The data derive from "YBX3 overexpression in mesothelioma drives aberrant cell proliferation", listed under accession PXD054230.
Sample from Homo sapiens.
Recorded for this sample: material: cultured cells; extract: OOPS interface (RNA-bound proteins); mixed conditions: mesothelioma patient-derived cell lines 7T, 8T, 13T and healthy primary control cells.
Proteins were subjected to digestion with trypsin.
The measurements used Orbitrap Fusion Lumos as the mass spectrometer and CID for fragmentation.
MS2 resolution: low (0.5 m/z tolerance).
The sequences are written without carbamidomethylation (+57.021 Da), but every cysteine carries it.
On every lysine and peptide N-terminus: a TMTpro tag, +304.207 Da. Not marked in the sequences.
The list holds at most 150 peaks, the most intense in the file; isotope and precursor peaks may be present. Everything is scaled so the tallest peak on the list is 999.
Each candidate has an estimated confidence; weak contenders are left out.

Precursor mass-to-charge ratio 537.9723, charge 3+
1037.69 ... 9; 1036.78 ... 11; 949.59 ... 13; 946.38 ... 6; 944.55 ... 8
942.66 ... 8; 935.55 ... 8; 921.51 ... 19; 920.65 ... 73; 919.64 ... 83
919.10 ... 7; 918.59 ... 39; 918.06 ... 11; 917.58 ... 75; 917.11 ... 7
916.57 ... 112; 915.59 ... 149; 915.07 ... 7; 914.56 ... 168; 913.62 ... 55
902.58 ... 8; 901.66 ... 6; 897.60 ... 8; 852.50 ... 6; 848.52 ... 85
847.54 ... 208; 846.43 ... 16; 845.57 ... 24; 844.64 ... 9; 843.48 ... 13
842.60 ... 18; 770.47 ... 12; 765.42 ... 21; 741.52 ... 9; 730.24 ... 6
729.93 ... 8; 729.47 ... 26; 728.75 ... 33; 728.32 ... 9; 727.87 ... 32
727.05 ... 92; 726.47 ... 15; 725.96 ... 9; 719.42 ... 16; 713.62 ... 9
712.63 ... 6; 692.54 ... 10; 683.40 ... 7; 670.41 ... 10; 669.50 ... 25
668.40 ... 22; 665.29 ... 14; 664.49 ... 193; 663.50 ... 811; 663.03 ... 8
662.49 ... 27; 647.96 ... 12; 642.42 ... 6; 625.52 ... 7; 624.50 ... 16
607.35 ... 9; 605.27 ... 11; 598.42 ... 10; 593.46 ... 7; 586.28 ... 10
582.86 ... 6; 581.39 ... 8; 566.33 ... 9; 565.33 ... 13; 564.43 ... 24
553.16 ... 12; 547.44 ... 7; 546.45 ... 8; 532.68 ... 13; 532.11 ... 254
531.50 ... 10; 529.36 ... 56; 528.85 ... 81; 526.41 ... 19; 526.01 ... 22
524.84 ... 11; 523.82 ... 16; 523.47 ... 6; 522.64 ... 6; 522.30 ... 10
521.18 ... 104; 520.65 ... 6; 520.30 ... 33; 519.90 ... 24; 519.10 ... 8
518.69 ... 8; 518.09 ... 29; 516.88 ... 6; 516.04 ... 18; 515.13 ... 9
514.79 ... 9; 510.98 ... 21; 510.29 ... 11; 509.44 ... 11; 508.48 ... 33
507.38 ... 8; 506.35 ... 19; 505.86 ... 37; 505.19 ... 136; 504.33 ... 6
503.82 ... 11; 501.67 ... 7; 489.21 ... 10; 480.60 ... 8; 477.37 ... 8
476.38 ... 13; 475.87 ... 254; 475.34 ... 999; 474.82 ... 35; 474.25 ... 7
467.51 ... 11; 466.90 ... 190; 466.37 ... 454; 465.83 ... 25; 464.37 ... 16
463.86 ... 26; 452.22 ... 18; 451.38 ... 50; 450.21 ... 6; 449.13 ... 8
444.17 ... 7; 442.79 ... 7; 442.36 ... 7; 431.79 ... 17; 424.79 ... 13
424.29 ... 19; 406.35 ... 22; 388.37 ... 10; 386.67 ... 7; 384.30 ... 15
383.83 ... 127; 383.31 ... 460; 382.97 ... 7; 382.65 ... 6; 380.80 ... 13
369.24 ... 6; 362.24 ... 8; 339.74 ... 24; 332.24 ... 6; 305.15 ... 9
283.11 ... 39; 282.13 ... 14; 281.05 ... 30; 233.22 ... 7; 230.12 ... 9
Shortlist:
1. TSAVPSPCGK - very high
Molecular formula: C57[13C]14H120N14[15N]4O21S | Theoretical neutral mass: 1610.8947 Da | Mass error: +0.2 ppm | Share of listed intensity explained: 53% | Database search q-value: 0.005 | From protein: Very long-chain specific acyl-CoA dehydrogenase, mitochondrial (ACADVL, P49748) | Location: 230-239 | Taxon: Homo sapiens | Precursor neutral mass: 1610.895 Da | Order taken from the database: S2-A3, P5-S6
What each peak is:
| m/z | ion |
|---|---|
| 383.31 | y4++ |
| 406.35 | b1 |
| 451.38 | y1 |
| 452.22 | y1 isotope |
| 463.86 | b7-H2O++ |
| 466.37 | y6-H2O++ |
| 475.34 | y6++ |
| 508.48 | y2 |
| 509.44 | y2 isotope |
| 532.11 | prec-H2O+++ |
| 564.43 | b3 |
| 663.50 | b4 |
| 664.49 | b4 isotope |
| 668.40 | y3 |
| 765.42 | y4 |
| 847.54 | b6 |
| 848.52 | b6 isotope |